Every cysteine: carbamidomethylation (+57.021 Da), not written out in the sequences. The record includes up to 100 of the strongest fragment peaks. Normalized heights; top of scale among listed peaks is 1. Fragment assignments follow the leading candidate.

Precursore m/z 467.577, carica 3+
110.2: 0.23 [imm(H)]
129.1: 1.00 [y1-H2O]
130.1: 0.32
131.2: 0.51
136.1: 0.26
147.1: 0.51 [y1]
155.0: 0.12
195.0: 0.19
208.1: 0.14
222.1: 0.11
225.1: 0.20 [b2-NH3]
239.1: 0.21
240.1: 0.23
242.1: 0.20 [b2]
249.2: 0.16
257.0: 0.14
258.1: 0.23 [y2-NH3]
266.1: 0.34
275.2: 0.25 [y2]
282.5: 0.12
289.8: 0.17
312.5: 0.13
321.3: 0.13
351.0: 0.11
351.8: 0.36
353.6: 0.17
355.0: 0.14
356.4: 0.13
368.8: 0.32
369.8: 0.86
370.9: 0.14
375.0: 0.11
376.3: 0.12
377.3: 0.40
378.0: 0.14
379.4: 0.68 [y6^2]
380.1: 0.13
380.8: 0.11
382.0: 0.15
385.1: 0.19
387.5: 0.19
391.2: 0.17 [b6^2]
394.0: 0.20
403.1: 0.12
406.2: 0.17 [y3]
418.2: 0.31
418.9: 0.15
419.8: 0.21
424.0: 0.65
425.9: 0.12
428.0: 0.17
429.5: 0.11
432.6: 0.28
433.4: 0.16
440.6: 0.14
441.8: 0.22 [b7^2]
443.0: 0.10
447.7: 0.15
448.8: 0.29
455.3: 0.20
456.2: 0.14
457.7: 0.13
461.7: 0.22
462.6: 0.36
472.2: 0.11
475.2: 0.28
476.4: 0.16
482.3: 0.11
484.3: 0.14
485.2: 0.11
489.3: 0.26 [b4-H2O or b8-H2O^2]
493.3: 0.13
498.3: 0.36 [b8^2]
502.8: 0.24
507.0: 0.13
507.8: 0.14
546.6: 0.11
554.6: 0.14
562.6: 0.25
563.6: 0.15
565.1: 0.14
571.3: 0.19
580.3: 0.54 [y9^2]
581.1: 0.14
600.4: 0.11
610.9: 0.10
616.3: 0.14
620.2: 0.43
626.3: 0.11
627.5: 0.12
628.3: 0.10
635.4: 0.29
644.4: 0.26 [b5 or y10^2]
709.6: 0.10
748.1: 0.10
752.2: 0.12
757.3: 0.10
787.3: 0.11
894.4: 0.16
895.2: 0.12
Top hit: LQHQHHTLMQK - 0.99
Modified residues: none; Formula: C60H97N21O16S; Matched intensity: 25%; Backbone bonds with an ion: 7 of 10; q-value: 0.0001; Species: Drosophila melanogaster; Observed mass: 1399.709 Da; Order not shown by the fragments: L1-Q2, H3-H5

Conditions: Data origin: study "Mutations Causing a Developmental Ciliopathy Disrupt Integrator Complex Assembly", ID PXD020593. The study's record names Drosophila melanogaster and Homo sapiens. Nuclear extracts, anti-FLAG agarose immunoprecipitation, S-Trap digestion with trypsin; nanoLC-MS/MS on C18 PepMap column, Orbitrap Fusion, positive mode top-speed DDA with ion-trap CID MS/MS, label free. Conditions of this sample: strain: S2. Cleaved with trypsin. Run on Orbitrap Fusion. Expect fragment mass errors of up to 0.5 m/z.